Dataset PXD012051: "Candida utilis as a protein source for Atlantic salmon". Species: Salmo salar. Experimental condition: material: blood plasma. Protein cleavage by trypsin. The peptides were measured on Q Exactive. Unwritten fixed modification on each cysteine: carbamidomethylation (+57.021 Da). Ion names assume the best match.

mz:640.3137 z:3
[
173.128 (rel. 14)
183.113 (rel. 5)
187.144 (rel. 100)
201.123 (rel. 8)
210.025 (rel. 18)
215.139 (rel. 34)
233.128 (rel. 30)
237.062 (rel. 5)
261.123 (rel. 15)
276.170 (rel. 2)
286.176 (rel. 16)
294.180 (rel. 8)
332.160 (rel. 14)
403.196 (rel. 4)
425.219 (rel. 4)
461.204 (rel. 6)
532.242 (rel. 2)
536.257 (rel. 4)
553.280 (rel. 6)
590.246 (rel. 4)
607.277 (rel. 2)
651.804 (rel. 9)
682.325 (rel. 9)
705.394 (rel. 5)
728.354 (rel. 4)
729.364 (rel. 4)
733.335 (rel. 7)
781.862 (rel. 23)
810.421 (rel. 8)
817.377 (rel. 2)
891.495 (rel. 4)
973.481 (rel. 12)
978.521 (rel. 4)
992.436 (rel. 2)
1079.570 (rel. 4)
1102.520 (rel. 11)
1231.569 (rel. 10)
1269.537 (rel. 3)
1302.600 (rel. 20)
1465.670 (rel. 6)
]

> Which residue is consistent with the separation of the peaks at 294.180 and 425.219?
The two peaks differ by 131.039; this matches methionine (M), residue mass 131.040.

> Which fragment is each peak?
294.180 -> y2; 425.219 -> y3; 553.280 -> y4; 682.325 -> y5; 810.421 -> y6; 973.481 -> y7; 1102.520 -> y8; 1231.569 -> y9; 1302.600 -> y10; 651.804 -> y10++; 1465.670 -> y11; 733.335 -> y11++; 781.862 -> y12++; 817.377 -> y13++; 215.139 -> b2; 286.176 -> b3; 276.170 -> y2-H2O; 536.257 -> y4-NH3; 607.277 -> y9-H2O++; 187.144 -> a2; 233.128 -> int(PY-CO); 261.123 -> int(PY); 332.160 -> int(APY); 403.196 -> int(AAPY); 461.204 -> int(PYAE); 590.246 -> int(PYAEE)

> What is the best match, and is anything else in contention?
TLAAPYAEEYKEQMFK
Probability: 99%